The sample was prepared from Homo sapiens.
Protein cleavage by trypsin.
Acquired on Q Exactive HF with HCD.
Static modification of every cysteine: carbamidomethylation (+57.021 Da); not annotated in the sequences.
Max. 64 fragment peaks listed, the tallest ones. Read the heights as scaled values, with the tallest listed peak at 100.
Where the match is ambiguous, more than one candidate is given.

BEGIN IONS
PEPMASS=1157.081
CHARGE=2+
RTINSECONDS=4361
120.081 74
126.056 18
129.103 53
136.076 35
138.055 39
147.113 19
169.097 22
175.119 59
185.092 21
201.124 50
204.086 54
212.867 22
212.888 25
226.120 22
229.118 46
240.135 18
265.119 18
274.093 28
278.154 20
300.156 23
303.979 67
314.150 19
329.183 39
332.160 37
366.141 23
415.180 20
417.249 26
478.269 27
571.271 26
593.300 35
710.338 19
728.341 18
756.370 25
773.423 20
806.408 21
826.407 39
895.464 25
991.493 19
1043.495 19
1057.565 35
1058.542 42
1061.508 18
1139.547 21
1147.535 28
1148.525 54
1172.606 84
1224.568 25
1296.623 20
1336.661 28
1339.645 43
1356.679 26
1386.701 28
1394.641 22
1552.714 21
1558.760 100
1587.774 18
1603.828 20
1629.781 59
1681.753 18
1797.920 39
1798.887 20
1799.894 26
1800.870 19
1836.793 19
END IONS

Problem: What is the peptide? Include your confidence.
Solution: DIVDAGLAGDTNLYYMALIER
Probability correct: 99%
Other possibilities: nothing close

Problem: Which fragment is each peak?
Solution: 136.076 is immonium Y; 175.119 is y1; 201.124 is a2; 229.118 is b2; 329.183 is int TNL; 417.249 is y3; 571.271 is b6; 806.408 is y14-H2O²⁺; 895.464 is y7; 1058.542 is y8; 1386.701 is y11; 1558.760 is y13; 1629.781 is y14; 1799.894 is y16

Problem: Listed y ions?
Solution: y1, y3, y7, y8, y11, y13, y14 and y16.

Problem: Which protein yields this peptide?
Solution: THO complex subunit 5 (THOC5, Q13769), residues 538 to 558.

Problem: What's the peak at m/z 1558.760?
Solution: The ion at m/z 1558.760 is y13, corresponding to the last 13 residues (GDTNLYYMALIER), charge 1+.